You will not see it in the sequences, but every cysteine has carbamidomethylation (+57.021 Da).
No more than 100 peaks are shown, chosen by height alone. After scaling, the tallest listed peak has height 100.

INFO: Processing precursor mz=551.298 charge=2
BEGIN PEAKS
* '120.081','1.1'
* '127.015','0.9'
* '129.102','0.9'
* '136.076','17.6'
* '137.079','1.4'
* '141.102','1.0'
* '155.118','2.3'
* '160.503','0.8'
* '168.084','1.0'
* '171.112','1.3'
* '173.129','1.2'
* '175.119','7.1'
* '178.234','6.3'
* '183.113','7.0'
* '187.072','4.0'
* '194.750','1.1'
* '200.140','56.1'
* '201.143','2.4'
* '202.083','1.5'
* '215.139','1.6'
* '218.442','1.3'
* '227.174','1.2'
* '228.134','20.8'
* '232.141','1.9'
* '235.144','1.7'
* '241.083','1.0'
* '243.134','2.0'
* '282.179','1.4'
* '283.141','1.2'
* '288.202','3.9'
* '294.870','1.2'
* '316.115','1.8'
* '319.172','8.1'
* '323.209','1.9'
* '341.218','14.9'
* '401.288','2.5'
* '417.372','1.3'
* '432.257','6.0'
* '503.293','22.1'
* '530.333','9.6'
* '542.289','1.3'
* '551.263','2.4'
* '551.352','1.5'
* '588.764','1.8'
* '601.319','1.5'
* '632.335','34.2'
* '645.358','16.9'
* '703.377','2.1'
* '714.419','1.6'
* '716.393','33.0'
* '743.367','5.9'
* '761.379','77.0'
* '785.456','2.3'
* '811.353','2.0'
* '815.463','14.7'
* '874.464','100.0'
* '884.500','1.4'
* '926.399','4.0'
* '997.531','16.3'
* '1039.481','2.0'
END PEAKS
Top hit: NLLEEAISGR
Estimated probability: 99%
PTMs: none
Intensity explained: 67%
Measured neutral mass: 1100.581 Da
Order not fixed by the main ion series: N1-L2
Annotated peaks: {"175.119": "y1", "200.140": "a2", "201.143": "a2 isotope", "215.139": "LE-CO internal", "227.174": "LL internal", "228.134": "b2", "232.141": "y2", "243.134": "LE internal", "319.172": "y3", "323.209": "b3-H2O", "341.218": "b3", "432.257": "y4", "503.293": "y5", "542.289": "precursor-H2O++", "632.335": "y6", "743.367": "y7-H2O", "761.379": "y7", "874.464": "y8"}

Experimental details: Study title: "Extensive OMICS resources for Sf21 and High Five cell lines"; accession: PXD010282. The study's record names Spodoptera frugiperda and Trichoplusia ni. Sample details: strain: High Five; material: cells; extract: tryptic peptides, high pH reversed-phase prefractionated; method: MaxQuant Andromeda peak list, HCD FTMS. Proteins were proteolysed with trypsin. The software merged each recognised isotope cluster into one peak at charge 1.